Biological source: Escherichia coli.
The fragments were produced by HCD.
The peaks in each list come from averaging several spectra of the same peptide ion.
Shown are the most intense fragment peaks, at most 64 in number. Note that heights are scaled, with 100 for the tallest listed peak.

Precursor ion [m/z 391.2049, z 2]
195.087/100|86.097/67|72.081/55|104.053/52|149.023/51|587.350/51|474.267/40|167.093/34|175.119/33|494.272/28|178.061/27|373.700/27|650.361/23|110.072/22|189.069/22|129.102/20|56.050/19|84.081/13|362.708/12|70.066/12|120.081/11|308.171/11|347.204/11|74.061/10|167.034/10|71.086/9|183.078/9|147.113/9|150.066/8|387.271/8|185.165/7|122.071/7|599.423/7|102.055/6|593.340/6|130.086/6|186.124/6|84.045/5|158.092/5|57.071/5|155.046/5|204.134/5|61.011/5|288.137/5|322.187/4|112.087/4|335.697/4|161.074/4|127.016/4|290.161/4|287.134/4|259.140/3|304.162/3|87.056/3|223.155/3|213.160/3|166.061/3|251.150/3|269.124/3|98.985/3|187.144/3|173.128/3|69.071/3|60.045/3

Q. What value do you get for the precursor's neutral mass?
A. The m/z less the proton mass (1.00728), all multiplied by 2, is 780.395 Da.

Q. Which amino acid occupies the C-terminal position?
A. Residue: arginine (R).

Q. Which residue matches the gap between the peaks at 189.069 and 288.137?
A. Taking the difference yields 99.068, in agreement with valine (V), residue mass 99.068.

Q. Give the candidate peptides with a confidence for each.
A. MGVFATR
Assignment confidence: high

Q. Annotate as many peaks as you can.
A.
y1 +R 175.119
y3 +AT 347.204
y4 +F 494.272
y5 +V 593.340
y6 +G 650.361
b2 +MG 189.069
b3 +V 288.137
y1-NH3 158.092
y2-NH3 259.140
a2 161.074
int GVF 304.162
imm V 72.081
imm T 74.061
imm M 104.053
imm R-NH3 112.087
imm F 120.081

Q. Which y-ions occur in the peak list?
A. y1, y3, y4, y5 and y6.

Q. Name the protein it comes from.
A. tRNA (adenine(37)-N6)-methyltransferase (trmO, P28634), residues 86 to 92.